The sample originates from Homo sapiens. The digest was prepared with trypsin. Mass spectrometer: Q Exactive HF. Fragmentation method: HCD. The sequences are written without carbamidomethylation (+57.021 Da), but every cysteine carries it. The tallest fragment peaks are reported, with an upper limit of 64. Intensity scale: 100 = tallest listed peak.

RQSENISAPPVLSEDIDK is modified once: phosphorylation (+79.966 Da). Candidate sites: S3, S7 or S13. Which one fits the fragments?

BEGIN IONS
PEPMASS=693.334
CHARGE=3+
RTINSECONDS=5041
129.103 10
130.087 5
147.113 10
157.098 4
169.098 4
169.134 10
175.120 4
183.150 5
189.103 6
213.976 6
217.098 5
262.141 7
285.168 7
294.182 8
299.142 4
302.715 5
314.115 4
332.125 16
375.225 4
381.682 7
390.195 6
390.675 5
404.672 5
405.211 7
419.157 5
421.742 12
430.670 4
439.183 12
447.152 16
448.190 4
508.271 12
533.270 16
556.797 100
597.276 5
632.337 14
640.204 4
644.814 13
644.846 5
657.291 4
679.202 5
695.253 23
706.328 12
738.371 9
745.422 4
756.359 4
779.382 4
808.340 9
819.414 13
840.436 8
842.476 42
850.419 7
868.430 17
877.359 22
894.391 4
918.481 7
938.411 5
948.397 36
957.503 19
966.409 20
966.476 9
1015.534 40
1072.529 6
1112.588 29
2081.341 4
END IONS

S3 carries the modification: RQS(ph)ENISAPPVLSEDIDK. The assignment to S3 agrees with b6^2 at 404.672, b5 at 695.253 and b6 at 808.340, while the assignment to S7 does not. With the modification on S3 there is a fit to y10^2 at 556.797, y9 at 1015.534 and y10 at 1112.588; with it on S13 there is not.

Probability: 99%
Assignments:
147.113	y1
262.141	y2
375.225	y3
706.328	y6
819.414	y7
918.481	y8
1015.534	y9
508.271	y9^2
1112.588	y10
556.797	y10^2
285.168	b2
695.253	b5
808.340	b6
404.672	b6^2
448.190	b7^2
966.409	b8
129.103	y1-H2O
130.087	y1-NH3
597.276	b5-H3PO4
299.142	b5-H3PO4^2
877.359	b7-H2O
439.183	b7-H2O^2
868.430	b8-H3PO4
948.397	b8-H2O
938.411	a8
169.098	internal AP
294.182	internal PPV